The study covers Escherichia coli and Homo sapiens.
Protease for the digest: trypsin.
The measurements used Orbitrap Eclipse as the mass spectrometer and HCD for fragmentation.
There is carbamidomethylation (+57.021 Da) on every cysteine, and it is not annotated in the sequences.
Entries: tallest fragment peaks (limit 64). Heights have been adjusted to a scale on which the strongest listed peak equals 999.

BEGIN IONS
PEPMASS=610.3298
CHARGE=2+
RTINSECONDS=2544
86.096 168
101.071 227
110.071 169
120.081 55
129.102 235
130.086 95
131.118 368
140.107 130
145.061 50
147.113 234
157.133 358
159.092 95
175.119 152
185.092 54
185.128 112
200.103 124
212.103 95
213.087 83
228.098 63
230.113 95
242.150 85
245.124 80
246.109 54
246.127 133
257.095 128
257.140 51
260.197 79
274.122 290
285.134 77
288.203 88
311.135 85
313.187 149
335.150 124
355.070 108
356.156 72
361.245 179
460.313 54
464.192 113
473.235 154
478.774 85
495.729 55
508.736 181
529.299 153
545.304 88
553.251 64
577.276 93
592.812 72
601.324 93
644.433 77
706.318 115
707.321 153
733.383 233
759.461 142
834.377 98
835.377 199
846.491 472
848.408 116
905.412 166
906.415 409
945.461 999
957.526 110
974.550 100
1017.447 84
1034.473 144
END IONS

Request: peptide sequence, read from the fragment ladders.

The precursor at m/z 610.3298 with charge 2+ has a neutral mass of 1218.645 Da.

Reading from the C-terminal end, the y series starts at water plus a proton (19.018):
y1 147.113: +128.095 = K
y2 260.197: +113.084 = L/I
y3 361.245: +101.048 = T
y4 460.313: +99.068 = V
y(n) 644.433: +184.120 = a gap that fits A + L/I (order open)
y(n) 759.461: +115.028 = D
y(n) 846.491: +87.030 = S
y(n) 974.550: +128.059 = Q
Intact peptide (MH+) less the final y ion: 245.10 = a gap that fits M + N (order open)

b series, read from the N-terminus, starting from a proton (1.007):
b2 145.061: +144.054 = a gap that fits G + S (order open)
b3 246.109: +101.048 = T

So far the sequence reads {144.054}TQSD{184.120}VTLK, with masses in place of the unread parts. Each L may be isoleucine.

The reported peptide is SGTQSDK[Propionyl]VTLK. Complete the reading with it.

Gap 144.054 -> SG (144.053)
Gap 184.120 -> K[Propionyl] (184.121)
The whole peptide comes to 1218.646 Da, against 1218.645 measured.

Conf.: probable, 90%
Fragment ions: immonium L/I at 86.096, immonium Q at 101.071, y1-H2O+ at 129.102, y1-NH3+ at 130.086, b2+ at 145.061, y1+ at 147.113, b3-H2O+ at 228.098, b3+ at 246.109, y2+ at 260.197, b4-H2O+ at 356.156, y3+ at 361.245, y4+ at 460.313, y8-H2O++ at 478.774, y9-H2O++ at 529.299, parent-H2O++ at 601.324, y5+ at 644.433, y6+ at 759.461, y7+ at 846.491, y8-NH3+ at 957.526, y8+ at 974.550